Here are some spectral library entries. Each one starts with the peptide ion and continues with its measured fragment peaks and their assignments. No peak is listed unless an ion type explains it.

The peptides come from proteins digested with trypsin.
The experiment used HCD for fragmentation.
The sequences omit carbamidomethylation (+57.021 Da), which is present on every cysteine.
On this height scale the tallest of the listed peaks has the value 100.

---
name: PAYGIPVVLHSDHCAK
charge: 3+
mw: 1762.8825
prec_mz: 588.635
MZ: [110.072, 129.102, 130.086, 136.076, 141.102, 143.118, 147.113, 169.097, 169.133, 171.113, 183.149, 197.128, 200.139, 201.123, 207.113, 211.144, 218.150, 221.092, 235.107, 251.151, 268.167, 292.129, 296.196, 298.096, 310.210, 332.160, 334.176, 340.124, 378.179, 389.181, 409.280, 418.677, 427.681, 474.271, 484.225, 500.159, 502.265, 515.239, 533.759, 546.340, 583.295, 622.813, 630.269, 631.818, 688.359, 698.386, 716.871, 797.457, 798.404, 833.922, 836.339, 854.356, 949.437, 967.441, 1066.513, 1165.571, 1244.619, 1262.629]
y: [22, 16, 7, 21, 100, 12, 13, 92, 26, 6, 9, 40, 5, 4, 8, 8, 11, 12, 13, 4, 4, 38, 33, 6, 4, 12, 5, 4, 14, 34, 9, 5, 17, 18, 8, 3, 28, 29, 18, 7, 5, 13, 8, 94, 4, 12, 8, 5, 10, 4, 8, 53, 5, 38, 24, 7, 6, 53]
ion: ["imm(H)", "y1-H2O", "y1-NH3", "imm(Y)", "a2", "int(GI-CO)", "y1", "b2", "int(PV-CO)", "int(GI)", "int(IP-CO)", "int(PV)", "y2-H2O", "y2-NH3", "int(AY-CO)", "int(IP)", "y2", "int(YG)", "int(AY)", "int(LH)", "int(GIP)", "int(AYG)", "int(PVV)", "int(HC)", "int(IPV)", "b3", "int(YGI)", "int(HSD)", "y3", "b4", "int(IPVV)", "y7-H2O++", "y7++", "a5", "y8++", "int(SDHC)", "b5", "y4", "y9++", "int(PVVLH)", "y10++", "y11-H2O++", "y5", "y11++", "y12++", "b7", "y13++", "b8", "y14++", "y15++", "y7-H2O", "y7", "y8-H2O", "y8", "y9", "y10", "y11-H2O", "y11"]
Match probability: 0.99

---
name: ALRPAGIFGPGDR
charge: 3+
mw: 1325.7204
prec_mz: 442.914
MZ: [120.081, 157.134, 175.119, 222.614, 242.149, 251.123, 341.229, 347.166, 427.195, 501.241, 538.346, 566.340, 648.311, 651.428, 679.425, 826.490]
y: [100, 3, 13, 11, 2, 2, 3, 6, 2, 19, 2, 19, 11, 14, 16, 2]
ion: ["imm(F)", "a2", "y1", "y4++", "int(AGI)", "y5++", "b3", "y3", "y4-NH3", "y5", "a6", "b6", "y6", "a7", "b7", "b8"]
Match probability: 0.99

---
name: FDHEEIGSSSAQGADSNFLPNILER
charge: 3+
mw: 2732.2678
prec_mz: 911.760
MZ: [101.071, 120.081, 129.066, 175.119, 187.072, 212.103, 233.164, 244.093, 257.123, 261.160, 262.119, 304.161, 325.184, 371.217, 372.153, 375.204, 400.158, 417.244, 464.181, 529.206, 644.365, 658.246, 673.294, 741.426, 771.324, 828.351, 854.512, 915.380, 940.392, 1001.574, 1071.436, 1115.620, 1142.477, 1160.490, 1202.653, 1288.523, 1317.660, 1318.665, 1319.676, 1445.742]
y: [10, 33, 5, 13, 4, 6, 12, 19, 4, 5, 8, 5, 4, 12, 6, 7, 5, 13, 5, 5, 5, 13, 5, 100, 19, 7, 30, 7, 5, 18, 6, 9, 8, 6, 9, 8, 11, 13, 18, 7]
ion: ["imm(Q)", "imm(F)", "int(GA)", "y1", "int(AD)", "int(PN)", "int(FL-CO)", "int(GAD)", "int(AQG)", "int(FL)", "int(NF)", "y2", "int(LPN)", "y6++", "int(QGAD)", "int(NFL)", "b3", "y3", "int(DSNF)", "b4", "y5", "b5", "b13++", "y6", "b6", "b7", "y7", "b8", "b18++", "y8", "b10-H2O", "y9", "b11-H2O", "b11", "y10", "b12", "y11", "y11 iso1", "y11 iso2", "y13"]
Match probability: 0.99

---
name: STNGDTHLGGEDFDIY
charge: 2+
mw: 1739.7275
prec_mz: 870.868
MZ: [120.081, 136.076, 161.092, 171.077, 182.081, 189.087, 295.165, 583.272, 713.283, 715.282, 723.795, 826.367, 883.381, 1069.451, 1184.490, 1446.580]
y: [49, 27, 36, 14, 29, 39, 30, 24, 25, 17, 14, 30, 19, 18, 30, 100]
ion: ["imm(F)", "imm(Y)", "a2", "b2-H2O", "y1", "b2", "y2", "y10++", "b7", "b14-NH3++", "b14++", "b8", "b9", "b11", "b12", "b14"]
Match probability: 0.99

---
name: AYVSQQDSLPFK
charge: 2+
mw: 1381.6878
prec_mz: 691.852
MZ: [101.071, 120.081, 129.102, 130.087, 136.076, 147.113, 207.113, 217.098, 235.107, 294.181, 334.176, 373.225, 391.234, 421.208, 459.184, 472.749, 504.320, 591.348, 706.374, 816.429, 817.416, 834.436, 945.470, 962.493, 1031.520, 1032.508, 1049.525, 1148.590]
y: [5, 51, 11, 5, 34, 20, 74, 13, 100, 8, 10, 4, 65, 4, 5, 7, 6, 10, 14, 4, 8, 18, 9, 10, 4, 5, 65, 24]
ion: ["imm(Q)", "imm(F)", "y1-H2O", "y1-NH3", "imm(Y)", "y1", "a2", "b2-H2O", "b2", "y2", "b3", "y3-H2O", "y3", "b4", "int(SQQD)", "y8-H2O++", "y4", "y5", "y6", "y7-H2O", "y7-NH3", "y7", "y8-NH3", "y8", "y9-H2O", "y9-NH3", "y9", "y10"]
Match probability: 0.99

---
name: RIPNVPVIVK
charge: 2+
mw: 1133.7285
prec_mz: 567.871
MZ: [129.102, 130.086, 147.113, 228.171, 246.181, 270.190, 290.682, 310.213, 339.207, 359.264, 388.743, 445.285, 481.286, 552.364, 555.387, 580.356, 748.487, 776.478, 861.564, 889.560, 960.636, 988.630]
y: [64, 45, 94, 13, 60, 6, 8, 7, 53, 11, 9, 6, 7, 12, 8, 59, 25, 100, 51, 92, 35, 38]
ion: ["y1-H2O", "y1-NH3", "y1", "y2-H2O", "y2", "b2", "b5++", "int(PVI)", "b6++", "y3", "b7++", "b8++", "b4", "a5", "y5", "b5", "a7", "b7", "a8", "b8", "a9", "b9"]
Match probability: 0.99